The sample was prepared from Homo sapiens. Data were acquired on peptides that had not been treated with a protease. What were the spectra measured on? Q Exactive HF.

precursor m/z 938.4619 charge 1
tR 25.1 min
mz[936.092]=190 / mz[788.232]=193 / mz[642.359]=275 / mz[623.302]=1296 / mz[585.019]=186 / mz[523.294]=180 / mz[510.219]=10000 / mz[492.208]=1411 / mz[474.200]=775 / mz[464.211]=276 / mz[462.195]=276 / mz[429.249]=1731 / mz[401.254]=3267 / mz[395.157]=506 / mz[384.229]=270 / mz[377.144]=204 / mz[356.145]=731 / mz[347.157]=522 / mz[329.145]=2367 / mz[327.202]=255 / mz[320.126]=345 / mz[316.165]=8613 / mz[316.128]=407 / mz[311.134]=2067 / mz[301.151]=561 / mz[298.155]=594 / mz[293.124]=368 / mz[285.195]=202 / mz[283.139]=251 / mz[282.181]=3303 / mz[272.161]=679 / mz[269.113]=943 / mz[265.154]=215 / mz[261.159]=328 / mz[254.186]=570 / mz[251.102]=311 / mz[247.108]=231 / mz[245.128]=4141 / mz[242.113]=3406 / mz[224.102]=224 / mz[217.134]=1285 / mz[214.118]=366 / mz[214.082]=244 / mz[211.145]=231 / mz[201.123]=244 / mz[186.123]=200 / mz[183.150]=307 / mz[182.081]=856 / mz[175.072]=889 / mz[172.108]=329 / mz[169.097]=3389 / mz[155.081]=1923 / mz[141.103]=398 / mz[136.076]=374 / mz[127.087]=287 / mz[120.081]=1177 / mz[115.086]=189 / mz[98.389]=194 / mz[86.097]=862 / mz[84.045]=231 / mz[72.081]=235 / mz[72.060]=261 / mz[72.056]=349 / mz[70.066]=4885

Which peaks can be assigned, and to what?
y1 (182.08); y2 (269.11); y3 (356.15); y5 (510.22); y6 (623.30); b2 (245.13); b3 (316.17); b4 (429.25); y2-H2O (251.10); y4-H2O (395.16); y5-H2O (492.21); a2 (217.13); a4 (401.25); int. PG-CO (127.09); int. PA-CO (141.10); int. PG (155.08); int. PA (169.10); int. SS (175.07); int. LP-CO (183.15); int. LP (211.15); int. PGS-H2O (224.10); int. PGS (242.11); int. PAL (282.18); int. PGSS (329.15); imm. P (70.07); imm. L/I (86.10); imm. F (120.08); imm. Y (136.08)

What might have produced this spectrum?
- FPALPGSSY 0.99

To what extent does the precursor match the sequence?
The calculated value is m/z 938.4618, and the resulting error is +0.1 ppm.